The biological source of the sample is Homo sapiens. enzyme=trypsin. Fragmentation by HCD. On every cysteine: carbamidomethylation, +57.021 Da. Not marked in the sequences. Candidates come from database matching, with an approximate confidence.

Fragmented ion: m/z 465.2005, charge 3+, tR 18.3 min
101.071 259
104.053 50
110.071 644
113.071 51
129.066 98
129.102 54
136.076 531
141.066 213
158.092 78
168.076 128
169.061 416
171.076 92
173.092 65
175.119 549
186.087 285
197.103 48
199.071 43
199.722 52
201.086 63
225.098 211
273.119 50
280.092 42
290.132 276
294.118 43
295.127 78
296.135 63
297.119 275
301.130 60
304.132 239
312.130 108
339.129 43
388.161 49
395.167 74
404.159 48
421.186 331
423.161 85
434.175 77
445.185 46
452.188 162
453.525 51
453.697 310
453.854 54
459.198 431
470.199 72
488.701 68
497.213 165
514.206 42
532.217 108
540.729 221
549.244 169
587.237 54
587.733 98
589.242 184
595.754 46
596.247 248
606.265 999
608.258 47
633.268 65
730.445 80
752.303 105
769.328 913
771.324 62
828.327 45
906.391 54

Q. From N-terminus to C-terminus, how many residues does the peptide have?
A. 12 amino acid residues.

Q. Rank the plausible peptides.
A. QGQSSHYGQMDR 0.99

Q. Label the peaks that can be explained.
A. 175.119 = y1; 421.186 = y3; 549.244 = y4; 606.265 = y5; 769.328 = y6; 906.391 = y7; 453.697 = y7 2+; 497.213 = y8 2+; 540.729 = y9 2+; 633.268 = y11 2+; 186.087 = b2; 273.119 = y2-NH3; 404.159 = y3-NH3; 532.217 = y4-NH3; 589.242 = y5-NH3; 295.127 = y5-NH3 2+; 752.303 = y6-NH3; 445.185 = y7-NH3 2+; 488.701 = y8-NH3 2+; 595.754 = y10-H2O 2+; 596.247 = y10-NH3 2+; 168.076 = b2-H2O; 169.061 = b2-NH3; 296.135 = b3-H2O; 297.119 = b3-NH3; 470.199 = b5-H2O; 304.132 = b6-H2O 2+; 828.327 = b8-NH3; 101.071 = a1; 158.092 = a2; 459.198 = parent-H2O 3+; 197.103 = int(SH-CO); 225.098 = int(SH); 294.118 = int(SSH-H2O); 301.130 = int(HY); 312.130 = int(SSH); 388.161 = int(SHY); 104.053 = immonium M; 110.071 = immonium H; 136.076 = immonium Y

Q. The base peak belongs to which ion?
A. For m/z 606.265, the assignment is y5: the last 5 residues (GQMDR), charge 1+.

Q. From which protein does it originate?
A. Repetin (RPTN, Q6XPR3), residues 337 to 348.